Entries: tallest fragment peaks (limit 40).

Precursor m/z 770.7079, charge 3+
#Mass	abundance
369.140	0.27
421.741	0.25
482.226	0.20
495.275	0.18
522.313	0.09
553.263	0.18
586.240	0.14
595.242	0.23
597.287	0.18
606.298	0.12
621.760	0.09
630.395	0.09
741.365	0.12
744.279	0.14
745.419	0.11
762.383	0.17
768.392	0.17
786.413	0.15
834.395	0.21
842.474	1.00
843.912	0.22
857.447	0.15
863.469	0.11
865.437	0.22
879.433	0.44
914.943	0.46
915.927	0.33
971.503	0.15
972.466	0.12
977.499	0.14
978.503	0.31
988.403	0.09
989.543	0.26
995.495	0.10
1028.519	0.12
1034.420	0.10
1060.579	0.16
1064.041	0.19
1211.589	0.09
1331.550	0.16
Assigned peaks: y4 = 522.313, y12++ = 762.383, y13++ = 843.912, y14++ = 879.433, y15++ = 914.943, y16++ = 971.503, b3 = 369.140, b4 = 482.226, b5 = 553.263, b6-H2O = 606.298
Interpretation: (-17.03)-QQELAAYFTHC(+57.02)NLQTPHLR, probability 90%
Calculated monoisotopic mass: 2309.1011 Da
Error: +0.3 ppm
Cleavages seen: 6 of 18
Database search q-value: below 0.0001
Measured neutral mass: 2309.102 Da
Order not fixed by the main ion series: Q1-E3, F8-T15, P16-R19

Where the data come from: The sample originates from Arabidopsis thaliana. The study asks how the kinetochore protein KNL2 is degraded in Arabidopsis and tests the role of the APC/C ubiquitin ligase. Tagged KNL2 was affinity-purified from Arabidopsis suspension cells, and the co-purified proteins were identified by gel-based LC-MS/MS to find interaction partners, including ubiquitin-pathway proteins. Recorded for this sample: extract: IgG bead affinity purification, in-gel tryptic digest. Digestion was done with trypsin. Mass spectrometer used: maXis.